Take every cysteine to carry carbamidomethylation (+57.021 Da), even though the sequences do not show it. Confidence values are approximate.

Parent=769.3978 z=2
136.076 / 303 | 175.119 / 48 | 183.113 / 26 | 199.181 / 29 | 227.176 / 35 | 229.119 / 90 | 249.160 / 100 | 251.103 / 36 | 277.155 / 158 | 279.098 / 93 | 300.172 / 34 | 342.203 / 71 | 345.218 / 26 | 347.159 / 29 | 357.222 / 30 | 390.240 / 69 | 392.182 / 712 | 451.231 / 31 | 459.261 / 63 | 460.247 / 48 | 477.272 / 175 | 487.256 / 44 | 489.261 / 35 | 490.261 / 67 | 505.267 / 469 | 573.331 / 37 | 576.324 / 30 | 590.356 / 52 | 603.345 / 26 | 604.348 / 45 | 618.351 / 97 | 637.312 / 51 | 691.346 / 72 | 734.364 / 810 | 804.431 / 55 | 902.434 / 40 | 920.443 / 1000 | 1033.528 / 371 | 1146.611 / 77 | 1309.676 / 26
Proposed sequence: IDYLIWPWFER, probability 80%; IDYLLWPWFER, probability 15%
I/L variants: identical fragment masses.
Measured neutral mass: 1536.781 Da
Peak identities, taking the likeliest candidate: 136.076 is immonium Y, 175.119 is y1, 199.181 is internal LI-CO, 227.176 is internal LI, 229.119 is b2, 249.160 is internal YL-CO, 251.103 is internal DY-CO, 277.155 is internal YL, 279.098 is internal DY, 300.172 is internal IW, 390.240 is internal YLI, 392.182 is b3, 451.231 is y3, 477.272 is a4, 487.256 is b4-H2O, 505.267 is b4, 590.356 is a5, 618.351 is b5, 637.312 is y4, 734.364 is y5, 804.431 is b6, 902.434 is y6-H2O, 920.443 is y6, 1033.528 is y7, 1146.611 is y8, 1309.676 is y9

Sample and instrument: The sample is from Homo sapiens. Frag. method: HCD.